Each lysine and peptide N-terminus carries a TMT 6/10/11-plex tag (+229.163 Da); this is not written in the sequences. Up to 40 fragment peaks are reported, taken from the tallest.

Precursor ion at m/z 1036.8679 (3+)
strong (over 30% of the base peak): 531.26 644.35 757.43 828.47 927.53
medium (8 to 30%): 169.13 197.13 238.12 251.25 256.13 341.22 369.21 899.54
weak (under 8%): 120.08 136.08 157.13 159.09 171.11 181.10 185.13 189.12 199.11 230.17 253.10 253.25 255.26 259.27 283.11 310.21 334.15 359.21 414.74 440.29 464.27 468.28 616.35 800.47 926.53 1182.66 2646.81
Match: EGDIIAVPTGIVFWM[Oxidation]YNDQDTPVIAV [60%] or EGDIIAVPTGIVFW[Oxidation]MYNDQDTPVIAV [15%] or EGDIIAVPTGIVFWMYNDQDTP[Oxidation]VIAV [15%]
Observed mass: 3107.582 Da
Peaks accounted for, assuming the first: 120.08 = F immonium; 136.08 = Y immonium; 157.13 = int. IA-CO; 159.09 = W immonium; 169.13 = int. VP-CO; 171.11 = y2-H2O; 181.10 = int. PT-H2O; 185.13 = int. IA; 189.12 = y2; 197.13 = int. VP; 199.11 = int. PT; 230.17 = intact tag; 238.12 = int. PTG-H2O; 256.13 = int. PTG; 310.21 = int. PVI; 334.15 = int. FW; 359.21 = b1; 369.21 = int. AVPT; 468.28 = int. PTGIV; 531.26 = b3; 616.35 = a4; 644.35 = b4; 757.43 = b5; 800.47 = a6; 828.47 = b6; 899.54 = a7; 927.53 = b7; 1182.66 = b10

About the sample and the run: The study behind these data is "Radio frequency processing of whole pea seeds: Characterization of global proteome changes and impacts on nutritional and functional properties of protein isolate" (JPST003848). Taxonomy: Lathyrus oleraceus subsp. oleraceus. The proteins were cleaved with trypsin. Source instrument: Q Exactive.